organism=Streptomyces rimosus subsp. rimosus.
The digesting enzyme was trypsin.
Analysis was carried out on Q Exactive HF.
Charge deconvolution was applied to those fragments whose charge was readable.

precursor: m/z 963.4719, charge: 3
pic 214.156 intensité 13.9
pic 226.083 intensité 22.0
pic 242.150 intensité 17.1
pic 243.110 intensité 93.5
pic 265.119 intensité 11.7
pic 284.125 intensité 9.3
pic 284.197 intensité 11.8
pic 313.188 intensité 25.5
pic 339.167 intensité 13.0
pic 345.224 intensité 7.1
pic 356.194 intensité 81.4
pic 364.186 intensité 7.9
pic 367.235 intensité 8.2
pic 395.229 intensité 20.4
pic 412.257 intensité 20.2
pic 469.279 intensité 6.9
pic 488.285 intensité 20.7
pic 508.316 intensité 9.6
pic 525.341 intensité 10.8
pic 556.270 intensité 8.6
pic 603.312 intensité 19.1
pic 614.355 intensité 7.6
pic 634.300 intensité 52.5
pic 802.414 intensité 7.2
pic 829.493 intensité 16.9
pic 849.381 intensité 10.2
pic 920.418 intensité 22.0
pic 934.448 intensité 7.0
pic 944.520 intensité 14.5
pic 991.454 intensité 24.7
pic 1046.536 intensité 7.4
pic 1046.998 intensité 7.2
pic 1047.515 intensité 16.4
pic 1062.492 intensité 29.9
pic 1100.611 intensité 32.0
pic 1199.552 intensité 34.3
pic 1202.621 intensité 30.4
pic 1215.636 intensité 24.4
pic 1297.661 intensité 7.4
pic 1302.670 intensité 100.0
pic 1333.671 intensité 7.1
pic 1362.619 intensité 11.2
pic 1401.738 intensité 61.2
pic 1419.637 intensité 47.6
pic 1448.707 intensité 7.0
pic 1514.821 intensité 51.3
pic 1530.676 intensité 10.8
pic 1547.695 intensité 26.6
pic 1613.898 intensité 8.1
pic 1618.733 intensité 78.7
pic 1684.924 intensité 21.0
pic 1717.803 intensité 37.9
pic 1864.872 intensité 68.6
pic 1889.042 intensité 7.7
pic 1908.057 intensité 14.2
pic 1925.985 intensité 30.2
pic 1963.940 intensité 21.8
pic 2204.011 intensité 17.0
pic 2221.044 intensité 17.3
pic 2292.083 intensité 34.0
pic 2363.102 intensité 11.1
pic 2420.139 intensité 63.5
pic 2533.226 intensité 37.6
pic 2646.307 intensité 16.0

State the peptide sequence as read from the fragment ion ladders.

The 3+ precursor ion, m/z 963.4719, has neutral mass 2887.394 Da.

y ions in order from the C-terminus, measured from water plus a proton (19.018):
y(n) 488.285: +469.267 = an unresolved gap
y(n) 603.312: +115.027 = D
y(n) 849.381: +246.069 = a gap that could be D + M
y(n) 920.418: +71.037 = A
y(n) 991.454: +71.036 = A
y(n) 1062.492: +71.038 = A
y(n) 1199.552: +137.060 = H
y(n) 1362.619: +163.067 = Y
y(n) 1419.637: +57.018 = G
y(n) 1547.695: +128.058 = Q
y(n) 1618.733: +71.038 = A
y(n) 1717.803: +99.070 = V
y(n) 1864.872: +147.069 = F
y(n) 1963.940: +99.068 = V
y(n) 2221.044: +257.104 = a gap that could be A + W, or E + Q
y(n) 2292.083: +71.039 = A
y(n) 2363.102: +71.019 = A
y(n) 2420.139: +57.037 = G
y(n) 2533.226: +113.087 = L/I
y(n) 2646.307: +113.081 = L/I
Final y -> MH+: 242.09 = a gap that could be N + Q

The b-ion series, read from the N-terminus, with a start of 1.007 (one proton):
b2 243.110: +242.103 = a gap that could be N + Q
b3 356.194: +113.084 = L/I
b4 469.279: +113.085 = L/I

These singly charged ions give only part of the sequence: {242.103}LLGAA{257.104}VFVAQGYHAAA{246.069}D{469.267}. I and L are not distinguished.

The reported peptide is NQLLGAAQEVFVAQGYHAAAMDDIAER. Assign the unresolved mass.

The gap of 242.103 is NQ, calculated 242.102.
The gap of 257.104 is QE, calculated 257.101.
The gap of 246.069 is MD, calculated 246.067.
The gap of 469.267 is IAER, calculated 469.265.
Total: 2887.392 Da calculated, 2887.394 Da from the precursor.

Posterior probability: 99%
What each peak is:
| m/z | ion |
|---|---|
| 488.285 | y4 |
| 603.312 | y5 |
| 849.381 | y7 |
| 920.418 | y8 |
| 991.454 | y9 |
| 1062.492 | y10 |
| 1199.552 | y11 |
| 1362.619 | y12 |
| 1419.637 | y13 |
| 1547.695 | y14 |
| 1618.733 | y15 |
| 1717.803 | y16 |
| 1864.872 | y17 |
| 1963.940 | y18 |
| 1046.998 | y19(2+) |
| 2221.044 | y20 |
| 2292.083 | y21 |
| 2363.102 | y22 |
| 2420.139 | y23 |
| 2533.226 | y24 |
| 2646.307 | y25 |
| 243.110 | b2 |
| 356.194 | b3 |
| 469.279 | b4 |
| 1530.676 | y14-17 |
| 2204.011 | y20-17 |
| 226.083 | b2-17 |
| 339.167 | b3-17 |
| 214.156 | internal QL-28 |
| 242.150 | internal QL |
| 284.197 | internal LLG |
| 313.188 | internal LGAA |
| 412.257 | internal QLLG |